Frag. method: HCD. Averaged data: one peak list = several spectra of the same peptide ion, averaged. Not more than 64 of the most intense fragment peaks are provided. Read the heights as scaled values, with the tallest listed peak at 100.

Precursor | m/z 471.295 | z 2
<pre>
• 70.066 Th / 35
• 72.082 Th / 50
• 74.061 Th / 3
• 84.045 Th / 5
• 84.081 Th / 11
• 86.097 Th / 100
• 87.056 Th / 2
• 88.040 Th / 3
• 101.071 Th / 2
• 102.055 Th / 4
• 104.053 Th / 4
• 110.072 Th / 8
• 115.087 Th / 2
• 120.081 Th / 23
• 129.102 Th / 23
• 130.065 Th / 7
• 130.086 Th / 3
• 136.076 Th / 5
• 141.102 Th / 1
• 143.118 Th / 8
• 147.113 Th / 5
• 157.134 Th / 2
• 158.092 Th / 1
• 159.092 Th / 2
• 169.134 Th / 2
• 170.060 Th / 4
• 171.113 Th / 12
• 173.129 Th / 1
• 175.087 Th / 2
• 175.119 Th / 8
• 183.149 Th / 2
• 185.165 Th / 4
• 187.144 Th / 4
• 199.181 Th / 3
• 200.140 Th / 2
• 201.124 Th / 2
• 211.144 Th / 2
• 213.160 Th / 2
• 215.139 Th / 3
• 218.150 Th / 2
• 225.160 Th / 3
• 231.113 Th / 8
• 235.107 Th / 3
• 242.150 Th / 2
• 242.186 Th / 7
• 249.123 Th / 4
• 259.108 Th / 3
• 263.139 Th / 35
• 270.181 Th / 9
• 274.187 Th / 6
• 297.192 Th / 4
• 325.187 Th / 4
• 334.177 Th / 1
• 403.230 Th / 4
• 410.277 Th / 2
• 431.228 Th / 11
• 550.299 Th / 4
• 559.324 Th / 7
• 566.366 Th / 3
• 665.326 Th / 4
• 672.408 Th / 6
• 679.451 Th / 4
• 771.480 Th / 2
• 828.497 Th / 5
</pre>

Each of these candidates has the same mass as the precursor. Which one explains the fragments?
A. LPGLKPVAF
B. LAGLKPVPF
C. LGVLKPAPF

LGVLKPAPF, option C. The counts of b and y ions that match are 2 for A, 4 for B and 10 for C.

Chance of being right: 99%
Annotated peaks: 70.066 = imm P; 72.082 = imm V; 84.081 = imm K-NH3; 86.097 = imm L/I; 120.081 = imm F; 143.118 = a2; 171.113 = b2; 185.165 = internal VL-CO; 213.160 = internal VL; 242.186 = a3; 263.139 = y2; 270.181 = b3; 297.192 = internal KPA; 334.177 = y3; 410.277 = internal LKPA; 431.228 = y4; 559.324 = y5; 672.408 = y6; 679.451 = b7; 771.480 = y7; 828.497 = y8